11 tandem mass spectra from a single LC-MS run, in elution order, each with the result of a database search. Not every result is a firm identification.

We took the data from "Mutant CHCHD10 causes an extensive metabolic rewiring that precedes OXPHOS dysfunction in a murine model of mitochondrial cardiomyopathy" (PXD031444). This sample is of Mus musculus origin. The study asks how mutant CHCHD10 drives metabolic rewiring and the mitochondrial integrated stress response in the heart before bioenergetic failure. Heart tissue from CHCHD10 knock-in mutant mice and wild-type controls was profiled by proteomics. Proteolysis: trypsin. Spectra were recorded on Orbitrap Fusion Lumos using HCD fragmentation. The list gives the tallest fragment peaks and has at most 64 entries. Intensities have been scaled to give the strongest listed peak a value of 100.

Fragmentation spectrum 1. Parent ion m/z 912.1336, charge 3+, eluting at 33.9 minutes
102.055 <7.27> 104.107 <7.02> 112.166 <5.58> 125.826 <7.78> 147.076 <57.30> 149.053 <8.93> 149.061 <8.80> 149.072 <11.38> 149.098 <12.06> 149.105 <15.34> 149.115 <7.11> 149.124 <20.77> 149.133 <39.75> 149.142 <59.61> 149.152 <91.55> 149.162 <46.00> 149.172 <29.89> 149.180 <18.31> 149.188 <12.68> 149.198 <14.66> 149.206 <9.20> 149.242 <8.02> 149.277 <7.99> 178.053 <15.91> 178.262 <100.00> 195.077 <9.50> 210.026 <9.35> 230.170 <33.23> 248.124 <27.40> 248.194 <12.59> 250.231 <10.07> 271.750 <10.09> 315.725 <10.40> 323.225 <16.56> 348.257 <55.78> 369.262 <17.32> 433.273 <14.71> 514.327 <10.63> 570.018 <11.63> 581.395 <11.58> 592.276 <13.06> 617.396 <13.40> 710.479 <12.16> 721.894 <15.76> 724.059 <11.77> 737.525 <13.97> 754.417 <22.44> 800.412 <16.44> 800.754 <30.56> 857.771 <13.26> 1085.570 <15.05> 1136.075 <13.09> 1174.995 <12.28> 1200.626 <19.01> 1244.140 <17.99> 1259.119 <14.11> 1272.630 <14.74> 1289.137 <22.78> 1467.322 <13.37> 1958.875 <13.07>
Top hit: [+304.2071]-K[+304.2071]MVTEDEVRQTEN[+0.9840]TESTQ
Assignment confidence: 30%
Other contenders: [+304.2071]-K[+304.2071]MVTEDEVRQ[+0.9840]TENTESTQ, 10%; another sequence or form, 60%
The peaks do not settle the modification site.
Fragment ions (first sequence):
- 102.055: Imm-E
- 147.076: y1
- 248.124: y2
- 369.262: b1++
- 737.525: b1
- 1085.570: b13++
- 1136.075: b14++
- 1200.626: b15++
- 1244.140: b16++

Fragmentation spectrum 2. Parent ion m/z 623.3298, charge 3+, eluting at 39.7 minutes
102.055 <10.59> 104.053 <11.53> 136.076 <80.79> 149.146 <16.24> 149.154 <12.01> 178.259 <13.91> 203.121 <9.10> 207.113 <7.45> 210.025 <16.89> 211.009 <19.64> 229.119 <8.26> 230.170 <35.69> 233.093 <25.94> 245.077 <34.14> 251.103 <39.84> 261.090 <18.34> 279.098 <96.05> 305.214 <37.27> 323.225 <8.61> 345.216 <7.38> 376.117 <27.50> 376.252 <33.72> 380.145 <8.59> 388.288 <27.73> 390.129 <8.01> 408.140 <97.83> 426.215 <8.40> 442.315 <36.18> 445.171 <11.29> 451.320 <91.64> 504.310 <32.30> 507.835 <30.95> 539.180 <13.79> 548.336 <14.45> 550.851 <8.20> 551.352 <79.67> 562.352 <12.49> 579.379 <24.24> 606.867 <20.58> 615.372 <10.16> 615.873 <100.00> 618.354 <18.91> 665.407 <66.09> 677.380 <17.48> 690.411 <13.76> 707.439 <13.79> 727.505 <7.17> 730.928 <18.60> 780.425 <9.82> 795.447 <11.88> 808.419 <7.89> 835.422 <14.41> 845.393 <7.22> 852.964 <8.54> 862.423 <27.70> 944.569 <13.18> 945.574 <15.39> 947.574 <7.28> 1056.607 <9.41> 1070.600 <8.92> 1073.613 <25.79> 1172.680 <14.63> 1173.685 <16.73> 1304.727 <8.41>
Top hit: YDEMVESMK[+304.2071]K[+304.2071]
Assignment confidence: 99%
Calculated mass: 1866.9717 Da | Share of listed intensity explained: 62% | Protein: 14-3-3 protein epsilon (Ywhae, P62259)
Fragment ions:
- 102.055: Imm-E
- 104.053: Imm-M
- 136.076: Imm-Y
- 229.119: int. VE
- 245.077: int. DE
- 251.103: a2
- 261.090: b2-H2O
- 279.098: b2
- 305.214: cleaved tag
- 376.117: int. DEM
- 380.145: a3
- 390.129: b3-H2O
- 408.140: b3
- 442.315: y2++
- 451.320: y1
- 507.835: y3++
- 539.180: b4
- 551.352: y4++
- 606.867: y5-H2O++
- 615.873: y5++
- 665.407: y6++
- 730.928: y7++
- 780.425: int. ESMK[+304.2071]
- 795.447: y8++
- 852.964: y9++

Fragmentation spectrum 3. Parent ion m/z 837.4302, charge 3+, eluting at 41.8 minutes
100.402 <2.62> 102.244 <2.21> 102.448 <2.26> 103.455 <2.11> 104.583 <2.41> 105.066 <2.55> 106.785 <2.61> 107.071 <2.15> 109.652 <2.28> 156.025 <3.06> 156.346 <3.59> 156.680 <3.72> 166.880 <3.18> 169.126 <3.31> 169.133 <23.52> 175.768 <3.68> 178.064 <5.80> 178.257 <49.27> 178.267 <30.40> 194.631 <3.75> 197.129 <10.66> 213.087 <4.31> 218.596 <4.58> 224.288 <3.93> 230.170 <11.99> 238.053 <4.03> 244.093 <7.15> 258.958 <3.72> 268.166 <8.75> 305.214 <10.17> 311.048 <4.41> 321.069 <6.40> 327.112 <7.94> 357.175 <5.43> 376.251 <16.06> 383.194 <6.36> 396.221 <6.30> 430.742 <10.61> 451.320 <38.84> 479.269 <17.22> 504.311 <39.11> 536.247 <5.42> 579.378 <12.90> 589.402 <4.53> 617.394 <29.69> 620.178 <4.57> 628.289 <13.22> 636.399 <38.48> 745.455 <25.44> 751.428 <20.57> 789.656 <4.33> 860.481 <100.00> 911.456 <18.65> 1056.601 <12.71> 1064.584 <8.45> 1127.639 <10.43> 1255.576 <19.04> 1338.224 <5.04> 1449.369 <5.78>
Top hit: [+304.2071]-AQLQDPVAQPSC[+57.0215]C[+57.0215]N[+0.9840]GQK[+304.2071]
Assignment confidence: 99%
Calculated mass: 2509.2550 Da | Share of listed intensity explained: 69% | Protein: EMILIN-2 (Emilin2, Q8K482)
Fragment ions:
- 169.133: int. PV-CO
- 197.129: int. PV
- 213.087: int. DP
- 244.093: int. QD
- 268.166: int. PVA
- 305.214: cleaved tag
- 321.069: int. C[+57.0215]C[+57.0215]
- 357.175: int. LQD
- 376.251: b1
- 383.194: int. DPVA
- 396.221: int. PVAQ
- 451.320: y1
- 504.311: b2
- 536.247: y6++
- 579.378: y2
- 589.402: a3
- 617.394: b3
- 620.178: int. PSC[+57.0215]C[+57.0215]N[+0.9840]
- 628.289: y8++
- 636.399: y3
- 745.455: b4
- 751.428: y4
- 860.481: b5
- 911.456: y5
- 1056.601: b7
- 1127.639: b8
- 1255.576: y8

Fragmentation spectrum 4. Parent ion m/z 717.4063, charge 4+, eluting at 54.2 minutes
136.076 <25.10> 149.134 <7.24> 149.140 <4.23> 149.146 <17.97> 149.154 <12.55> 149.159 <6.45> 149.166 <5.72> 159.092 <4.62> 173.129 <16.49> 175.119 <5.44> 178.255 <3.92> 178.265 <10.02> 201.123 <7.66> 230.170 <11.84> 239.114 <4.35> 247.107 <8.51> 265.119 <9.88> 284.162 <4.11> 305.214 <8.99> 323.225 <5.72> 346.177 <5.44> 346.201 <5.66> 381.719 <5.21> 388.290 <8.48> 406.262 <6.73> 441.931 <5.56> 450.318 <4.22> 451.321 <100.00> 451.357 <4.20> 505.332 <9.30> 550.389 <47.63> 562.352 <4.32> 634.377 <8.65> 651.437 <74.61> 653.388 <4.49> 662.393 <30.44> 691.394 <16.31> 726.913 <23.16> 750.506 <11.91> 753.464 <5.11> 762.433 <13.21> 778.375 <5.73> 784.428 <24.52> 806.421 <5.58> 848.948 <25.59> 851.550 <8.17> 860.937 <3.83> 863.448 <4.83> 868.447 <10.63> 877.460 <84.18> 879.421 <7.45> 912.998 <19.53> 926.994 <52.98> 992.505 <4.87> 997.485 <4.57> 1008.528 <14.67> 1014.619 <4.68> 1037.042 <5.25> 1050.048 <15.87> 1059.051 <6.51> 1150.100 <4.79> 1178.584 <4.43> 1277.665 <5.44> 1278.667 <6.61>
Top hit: [+304.2071]-TVEGAEK[+304.2071]EDEGVYTVTVK[+304.2071]
Assignment confidence: 99%
Calculated mass: 2865.5793 Da | Share of listed intensity explained: 76% | Protein: Myosin-binding protein C, cardiac-type (Mybpc3, O70468)
Fragment ions:
- 136.076: Imm-Y
- 173.129: int. TV-CO
- 201.123: int. TV
- 247.107: int. YT-H2O
- 265.119: int. YT
- 305.214: cleaved tag
- 406.262: b1
- 451.321: y1
- 505.332: b2
- 550.389: y2
- 562.352: int. EK[+304.2071]
- 634.377: b3
- 651.437: y3
- 653.388: b7-H2O++
- 662.393: b7++
- 691.394: b4
- 726.913: b8++
- 750.506: y4
- 762.433: b5
- 784.428: b9++
- 806.421: int. EK[+304.2071]ED
- 848.948: b10++
- 851.550: y5
- 868.447: b11-H2O++
- 877.460: b11++
- 926.994: b12++
- 1008.528: b13++
- 1014.619: y6
- 1050.048: b14-H2O++
- 1059.051: b14++
- 1150.100: b16-H2O++

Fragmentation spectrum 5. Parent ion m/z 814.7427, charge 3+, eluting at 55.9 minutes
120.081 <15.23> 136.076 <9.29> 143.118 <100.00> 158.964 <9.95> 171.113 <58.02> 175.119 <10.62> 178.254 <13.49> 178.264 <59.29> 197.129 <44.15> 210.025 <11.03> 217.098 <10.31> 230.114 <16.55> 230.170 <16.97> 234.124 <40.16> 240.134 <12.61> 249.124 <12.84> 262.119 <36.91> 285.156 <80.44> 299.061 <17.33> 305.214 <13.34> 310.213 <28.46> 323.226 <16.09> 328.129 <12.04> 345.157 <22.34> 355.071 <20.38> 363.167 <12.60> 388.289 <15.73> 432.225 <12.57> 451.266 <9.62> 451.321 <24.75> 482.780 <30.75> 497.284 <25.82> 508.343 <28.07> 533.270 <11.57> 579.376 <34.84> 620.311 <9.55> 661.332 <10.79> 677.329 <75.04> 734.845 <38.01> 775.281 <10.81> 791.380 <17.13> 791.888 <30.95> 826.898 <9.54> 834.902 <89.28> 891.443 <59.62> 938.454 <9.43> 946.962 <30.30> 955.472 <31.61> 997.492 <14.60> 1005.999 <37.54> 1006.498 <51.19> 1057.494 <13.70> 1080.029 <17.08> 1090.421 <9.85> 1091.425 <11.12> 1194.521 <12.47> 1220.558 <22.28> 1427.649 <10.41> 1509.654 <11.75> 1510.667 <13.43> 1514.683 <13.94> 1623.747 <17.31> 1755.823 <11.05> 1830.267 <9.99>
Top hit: GINFTQLSIDNC[+57.0215]DRNDAGK[+304.2071]
Assignment confidence: 99%
Calculated mass: 2441.1930 Da | Share of listed intensity explained: 66% | Protein: Titin (Ttn, A2ASS6)
Fragment ions:
- 120.081: Imm-F
- 143.118: a2
- 171.113: b2
- 230.114: int. TQ
- 234.124: int. NF-CO
- 249.124: int. FT
- 262.119: int. NF
- 285.156: b3
- 305.214: cleaved tag
- 345.157: int. NFT-H2O
- 363.167: int. NFT
- 432.225: b4
- 451.321: y1
- 482.780: y6++
- 508.343: y2
- 533.270: b5
- 579.376: y3
- 620.311: y8++
- 661.332: b6
- 677.329: y9++
- 734.845: y10++
- 791.380: y11++
- 791.888: y11++ isotope
- 834.902: y12++
- 891.443: y13++
- 946.962: y14-NH3++
- 955.472: y14++
- 997.492: y15-NH3++
- 1005.999: y15++
- 1006.498: y15++ isotope

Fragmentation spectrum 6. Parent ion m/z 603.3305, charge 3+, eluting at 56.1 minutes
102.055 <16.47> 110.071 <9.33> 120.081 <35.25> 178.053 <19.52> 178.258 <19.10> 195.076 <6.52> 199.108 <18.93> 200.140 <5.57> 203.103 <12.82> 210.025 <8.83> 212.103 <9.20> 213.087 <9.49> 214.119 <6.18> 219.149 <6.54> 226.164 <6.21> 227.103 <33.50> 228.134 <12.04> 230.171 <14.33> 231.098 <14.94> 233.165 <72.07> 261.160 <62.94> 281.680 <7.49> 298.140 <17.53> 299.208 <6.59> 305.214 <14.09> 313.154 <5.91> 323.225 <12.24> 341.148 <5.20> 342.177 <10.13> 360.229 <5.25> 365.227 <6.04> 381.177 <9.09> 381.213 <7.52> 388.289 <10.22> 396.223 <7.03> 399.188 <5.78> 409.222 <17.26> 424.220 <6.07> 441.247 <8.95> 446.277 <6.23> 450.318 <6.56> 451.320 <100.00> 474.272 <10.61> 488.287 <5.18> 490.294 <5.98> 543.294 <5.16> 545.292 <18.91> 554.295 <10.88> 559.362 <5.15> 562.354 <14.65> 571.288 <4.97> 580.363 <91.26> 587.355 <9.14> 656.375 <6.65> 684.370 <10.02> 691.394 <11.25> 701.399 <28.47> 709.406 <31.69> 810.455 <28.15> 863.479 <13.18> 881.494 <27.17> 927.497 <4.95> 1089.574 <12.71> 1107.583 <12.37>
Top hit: IFVGGLNPEATEEK[+304.2071]
Assignment confidence: 99%
Calculated mass: 1806.9688 Da | Share of listed intensity explained: 80% | Protein: Heterogeneous nuclear ribonucleoprotein A/B (Hnrnpab, Q99020)
Fragment ions:
- 102.055: Imm-E
- 120.081: Imm-F
- 199.108: int. PE-CO
- 200.140: int. LN-CO
- 203.103: int. TE-CO
- 212.103: int. NP
- 213.087: int. TE-H2O
- 214.119: int. VGG
- 226.164: y1++
- 227.103: int. PE
- 228.134: int. LN
- 231.098: int. TE
- 233.165: a2
- 261.160: b2
- 281.680: y2-H2O++
- 298.140: int. PEA
- 305.214: cleaved tag
- 341.148: int. NPE
- 342.177: int. GGLN
- 360.229: b3
- 399.188: int. PEAT
- 441.247: y5++
- 446.277: a5
- 451.320: y1
- 474.272: b5
- 545.292: y7-H2O++
- 554.295: y7++
- 559.362: a6
- 562.354: y2-H2O
- 580.363: y2
- 587.355: b6
- 684.370: b7-NH3
- 691.394: y3-H2O
- 701.399: b7
- 709.406: y3
- 810.455: y4
- 863.479: y5-H2O
- 881.494: y5
- 927.497: b9
- 1089.574: y7-H2O
- 1107.583: y7

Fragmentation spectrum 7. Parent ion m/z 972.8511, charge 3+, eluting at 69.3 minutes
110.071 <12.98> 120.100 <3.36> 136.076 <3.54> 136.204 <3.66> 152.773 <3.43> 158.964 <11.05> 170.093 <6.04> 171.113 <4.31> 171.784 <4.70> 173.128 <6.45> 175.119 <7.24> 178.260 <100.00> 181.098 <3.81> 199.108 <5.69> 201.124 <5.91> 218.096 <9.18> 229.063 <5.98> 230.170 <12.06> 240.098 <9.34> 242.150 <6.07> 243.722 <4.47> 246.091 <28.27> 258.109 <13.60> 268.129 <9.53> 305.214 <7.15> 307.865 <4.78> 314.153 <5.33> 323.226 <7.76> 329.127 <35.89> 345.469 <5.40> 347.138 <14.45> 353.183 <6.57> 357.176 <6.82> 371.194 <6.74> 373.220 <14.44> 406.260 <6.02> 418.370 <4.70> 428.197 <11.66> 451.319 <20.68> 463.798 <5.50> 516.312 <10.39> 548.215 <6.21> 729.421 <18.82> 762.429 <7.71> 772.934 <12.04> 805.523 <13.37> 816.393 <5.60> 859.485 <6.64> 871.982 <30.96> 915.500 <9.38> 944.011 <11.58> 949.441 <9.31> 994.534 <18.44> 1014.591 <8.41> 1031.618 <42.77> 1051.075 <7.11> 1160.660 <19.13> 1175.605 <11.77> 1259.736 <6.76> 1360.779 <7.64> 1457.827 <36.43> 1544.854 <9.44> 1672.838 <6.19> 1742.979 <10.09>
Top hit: NMTVEQLLTGSPTSPTVEPEK[+304.2071]PTR
Assignment confidence: 99%
Calculated mass: 2915.5235 Da | Share of listed intensity explained: 62% | Protein: (E3-independent) E2 ubiquitin-conjugating enzyme UBE2O (Ube2o, Q6ZPJ3)
Fragment ions:
- 171.113: int. PT-CO
- 173.128: int. TV-CO
- 175.119: y1
- 181.098: int. PT-H2O
- 199.108: int. PT
- 201.124: int. TV
- 218.096: a2
- 229.063: b2-NH3
- 240.098: int. EQ-H2O
- 242.150: int. QL
- 246.091: b2
- 258.109: int. EQ
- 305.214: cleaved tag
- 329.127: b3-H2O
- 347.138: b3
- 353.183: int. EQL-H2O
- 357.176: int. VEQ
- 371.194: int. EQL
- 373.220: y3
- 428.197: b4-H2O
- 516.312: y6++
- 729.421: y10++
- 772.934: y11++
- 805.523: y4
- 816.393: b7
- 871.982: y13++
- 915.500: y14++
- 944.011: y15++
- 994.534: y16++
- 1014.591: y6-NH3
- 1031.618: y6
- 1051.075: y17++
- 1160.660: y7
- 1259.736: y8
- 1360.779: y9
- 1457.827: y10
- 1544.854: y11

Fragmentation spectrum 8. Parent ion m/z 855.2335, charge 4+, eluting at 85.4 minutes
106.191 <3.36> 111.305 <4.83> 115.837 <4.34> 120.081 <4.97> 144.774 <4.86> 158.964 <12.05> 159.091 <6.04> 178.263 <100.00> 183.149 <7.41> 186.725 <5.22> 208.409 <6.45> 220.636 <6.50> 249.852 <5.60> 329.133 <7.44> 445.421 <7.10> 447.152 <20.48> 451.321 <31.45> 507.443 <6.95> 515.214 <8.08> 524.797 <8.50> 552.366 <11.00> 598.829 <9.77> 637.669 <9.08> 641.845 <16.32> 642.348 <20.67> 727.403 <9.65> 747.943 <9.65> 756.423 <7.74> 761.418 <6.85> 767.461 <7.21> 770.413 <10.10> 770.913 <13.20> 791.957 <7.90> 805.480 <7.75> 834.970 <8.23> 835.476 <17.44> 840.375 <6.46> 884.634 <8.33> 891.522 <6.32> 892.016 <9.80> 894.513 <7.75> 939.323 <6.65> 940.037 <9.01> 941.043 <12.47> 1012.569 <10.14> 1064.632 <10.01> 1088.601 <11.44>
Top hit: [+304.2071]-RTFGGAPGFSLGSPLSSPVFPR[+14.0157]AGFGTK[+304.2071]
Assignment confidence: 35%
Other contenders: another sequence or form, 65%
Fragment ions:
- 120.081: Imm-F
- 451.321: y1
- 524.797: b8++
- 552.366: y2
- 641.845: b10++
- 642.348: b10++ isotope
- 747.943: y11++
- 761.418: b13-H2O++
- 770.413: b13++
- 770.913: b13++ isotope
- 834.970: y13++
- 891.522: y14++
- 892.016: y14++ isotope
- 894.513: b6
- 940.037: y15++

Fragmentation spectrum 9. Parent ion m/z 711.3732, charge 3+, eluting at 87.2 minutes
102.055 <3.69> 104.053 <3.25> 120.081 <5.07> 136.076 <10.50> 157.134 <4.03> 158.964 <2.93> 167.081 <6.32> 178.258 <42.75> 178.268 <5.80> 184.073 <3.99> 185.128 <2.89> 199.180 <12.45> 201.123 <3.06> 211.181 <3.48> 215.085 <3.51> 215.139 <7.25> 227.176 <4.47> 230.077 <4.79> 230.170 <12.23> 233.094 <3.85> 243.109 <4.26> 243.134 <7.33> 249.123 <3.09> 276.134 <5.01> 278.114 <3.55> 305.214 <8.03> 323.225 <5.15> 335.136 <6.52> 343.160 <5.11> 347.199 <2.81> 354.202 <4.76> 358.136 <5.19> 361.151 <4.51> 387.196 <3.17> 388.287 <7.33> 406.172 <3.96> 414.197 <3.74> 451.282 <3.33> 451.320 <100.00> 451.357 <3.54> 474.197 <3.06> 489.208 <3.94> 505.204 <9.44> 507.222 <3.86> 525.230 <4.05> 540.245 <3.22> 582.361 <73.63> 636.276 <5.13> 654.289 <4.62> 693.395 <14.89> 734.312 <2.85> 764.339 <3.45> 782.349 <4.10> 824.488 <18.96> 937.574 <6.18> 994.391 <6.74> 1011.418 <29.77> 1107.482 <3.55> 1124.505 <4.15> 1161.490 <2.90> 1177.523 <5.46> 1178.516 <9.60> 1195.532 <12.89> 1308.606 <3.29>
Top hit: YNGATFQNDIALIEMK[+304.2071]
Assignment confidence: 99%
Calculated mass: 2131.0944 Da | Share of listed intensity explained: 76% | Protein: Complement factor I (Cfi, Q61129)
Fragment ions:
- 102.055: Imm-E
- 104.053: Imm-M
- 120.081: Imm-F
- 136.076: Imm-Y
- 157.134: int. IA-CO
- 185.128: int. IA
- 199.180: int. LI-CO
- 215.139: int. IE-CO
- 227.176: int. LI
- 230.077: int. ND
- 243.109: int. QN
- 243.134: int. IE
- 249.123: int. TF
- 276.134: int. FQ
- 278.114: b2
- 305.214: cleaved tag
- 335.136: b3
- 343.160: int. NDI
- 347.199: y3-H2O++
- 358.136: int. QND
- 406.172: b4
- 414.197: int. NDIA
- 451.320: y1
- 489.208: b5-H2O
- 505.204: int. FQND
- 507.222: b5
- 582.361: y2
- 636.276: b6-H2O
- 654.289: b6
- 693.395: y3-H2O
- 764.339: b7-H2O
- 782.349: b7
- 824.488: y4
- 937.574: y5
- 994.391: b9-NH3
- 1011.418: b9
- 1107.482: b10-NH3
- 1124.505: b10
- 1177.523: b11-H2O
- 1178.516: b11-NH3
- 1195.532: b11

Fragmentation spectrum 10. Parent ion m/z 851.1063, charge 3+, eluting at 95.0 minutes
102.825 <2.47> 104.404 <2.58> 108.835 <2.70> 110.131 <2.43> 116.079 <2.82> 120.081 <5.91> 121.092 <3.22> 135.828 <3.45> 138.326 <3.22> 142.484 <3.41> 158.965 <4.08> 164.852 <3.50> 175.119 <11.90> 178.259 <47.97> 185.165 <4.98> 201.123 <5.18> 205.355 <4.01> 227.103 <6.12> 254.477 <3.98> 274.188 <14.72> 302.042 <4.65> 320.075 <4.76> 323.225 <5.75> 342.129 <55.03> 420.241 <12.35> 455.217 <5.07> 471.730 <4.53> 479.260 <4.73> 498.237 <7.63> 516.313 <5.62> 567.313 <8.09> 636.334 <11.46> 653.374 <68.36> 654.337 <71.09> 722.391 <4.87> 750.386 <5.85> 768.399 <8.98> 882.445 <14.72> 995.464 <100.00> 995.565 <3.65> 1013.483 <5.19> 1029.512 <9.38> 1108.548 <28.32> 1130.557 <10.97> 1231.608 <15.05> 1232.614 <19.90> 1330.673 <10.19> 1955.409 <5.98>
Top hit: [+304.2071]-DFSPEDIIVTTFNN[+0.9840]HIEVR
Assignment confidence: 95%
Calculated mass: 2550.2927 Da | Share of listed intensity explained: 79% | Protein: Heat shock protein beta-7 (Hspb7, P35385)
Fragment ions:
- 120.081: Imm-F
- 175.119: y1
- 201.123: int. VT
- 227.103: int. PE
- 274.188: y2
- 342.129: int. PED
- 420.241: b1
- 455.217: int. PEDI
- 479.260: int. HIEV
- 516.313: y4
- 567.313: b2
- 636.334: b3-H2O
- 653.374: y5
- 654.337: b3
- 722.391: y12++
- 750.386: y6-H2O
- 768.399: y6
- 882.445: y7
- 995.464: b6
- 1029.512: y8
- 1108.548: b7
- 1130.557: y9
- 1231.608: y10
- 1232.614: y10 isotope
- 1330.673: y11

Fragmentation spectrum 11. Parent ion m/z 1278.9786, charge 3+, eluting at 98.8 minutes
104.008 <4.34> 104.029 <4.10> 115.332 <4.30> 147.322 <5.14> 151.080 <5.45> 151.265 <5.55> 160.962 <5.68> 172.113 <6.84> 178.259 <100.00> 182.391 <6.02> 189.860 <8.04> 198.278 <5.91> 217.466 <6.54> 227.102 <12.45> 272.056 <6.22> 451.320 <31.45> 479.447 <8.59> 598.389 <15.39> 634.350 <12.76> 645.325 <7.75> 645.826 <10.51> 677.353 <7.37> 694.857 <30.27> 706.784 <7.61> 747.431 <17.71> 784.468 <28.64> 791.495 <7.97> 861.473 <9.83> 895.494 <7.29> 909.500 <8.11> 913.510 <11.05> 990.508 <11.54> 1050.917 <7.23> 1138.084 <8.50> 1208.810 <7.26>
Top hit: [+304.2071]-SQNINEGQNVLFSC[+57.0215]EVSGEPSPEIEWFK[+304.2071] selected as M+2
Assignment confidence: 90%
Calculated mass: 3831.8911 Da | Share of listed intensity explained: 30% | Protein: Titin (Ttn, A2ASS6)
Fragment ions:
- 451.320: y1
- 598.389: y2
- 634.350: b3
- 747.431: b4
- 784.468: y3
- 861.473: b5
- 895.494: y4-H2O
- 913.510: y4